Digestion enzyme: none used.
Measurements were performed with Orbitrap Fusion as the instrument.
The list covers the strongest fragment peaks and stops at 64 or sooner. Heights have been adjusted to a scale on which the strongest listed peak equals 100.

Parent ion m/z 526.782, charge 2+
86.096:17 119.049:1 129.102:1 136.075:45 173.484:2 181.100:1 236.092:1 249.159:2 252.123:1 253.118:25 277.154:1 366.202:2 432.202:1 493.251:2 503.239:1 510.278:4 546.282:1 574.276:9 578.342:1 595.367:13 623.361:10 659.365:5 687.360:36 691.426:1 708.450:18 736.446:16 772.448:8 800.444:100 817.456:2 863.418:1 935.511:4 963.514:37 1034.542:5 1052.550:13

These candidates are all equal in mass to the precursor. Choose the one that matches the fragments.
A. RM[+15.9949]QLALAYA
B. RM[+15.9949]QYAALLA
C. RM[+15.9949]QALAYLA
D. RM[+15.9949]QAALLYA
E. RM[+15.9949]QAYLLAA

Answer: D
Tally of matched b and y ions: 4 for A, 2 for B, 6 for C, 9 for D and 4 for E.

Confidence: near certain, 99%
Annotation: 86.096 Imm-L/I; 136.075 Imm-Y; 249.159 int(LY-28); 252.123 b4^2; 253.118 y2; 277.154 int(LY); 366.202 y3; 432.202 b3; 503.239 b4; 510.278 b5-64; 546.282 a5; 574.276 b5; 623.361 b6-64; 659.365 a6; 687.360 b6; 736.446 b7-64; 772.448 a7; 800.444 b7; 935.511 a8; 963.514 b8; 1052.550 parent